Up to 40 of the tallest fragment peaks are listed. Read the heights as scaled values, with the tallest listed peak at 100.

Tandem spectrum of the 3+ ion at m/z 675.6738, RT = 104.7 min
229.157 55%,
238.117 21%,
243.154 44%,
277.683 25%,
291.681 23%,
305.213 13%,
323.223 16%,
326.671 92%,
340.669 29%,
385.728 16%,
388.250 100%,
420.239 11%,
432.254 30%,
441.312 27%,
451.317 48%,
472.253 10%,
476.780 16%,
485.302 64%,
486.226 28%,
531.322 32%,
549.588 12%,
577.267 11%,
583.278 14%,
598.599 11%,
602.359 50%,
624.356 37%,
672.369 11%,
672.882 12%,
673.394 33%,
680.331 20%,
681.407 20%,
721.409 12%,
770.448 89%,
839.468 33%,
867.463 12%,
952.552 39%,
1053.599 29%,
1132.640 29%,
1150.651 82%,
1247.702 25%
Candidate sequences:
#1 [TMTpro]-T[Phospho]PPPPTLS[Phospho]PAAVTVGR: 99%
Mods: a TMTpro tag on the N-terminus, phosphorylation on T1 and phosphorylation on S8
Elemental formula: C78[13C]7H144N20[15N]2O30P2
Calculated mass: 2024.0069 Da
Residues whose order the peaks leave open: P4-S8, T13-R16
Assigned peaks: 305.213 (tag ion), 385.728 (y8++), 420.239 (y9-H3PO4++), 432.254 (y4+), 476.780 (y10-H3PO4++), 485.302 (b2-H3PO4+), 486.226 (b1+), 531.322 (y5+), 583.278 (b2+), 602.359 (y6+), 624.356 (y13-H3PO4++), 672.882 (y14-H3PO4++), 673.394 (y7+), 680.331 (b3+), 721.409 (y15-H3PO4++), 770.448 (y8+), 839.468 (y9-H3PO4+), 952.552 (y10-H3PO4+), 1053.599 (y11-H3PO4+), 1150.651 (y12-H3PO4+), 1247.702 (y13-H3PO4+)

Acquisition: Conditions of this sample: fraction: 6. Protease for the digest: trypsin. The technique used to fragment the peptides was HCD.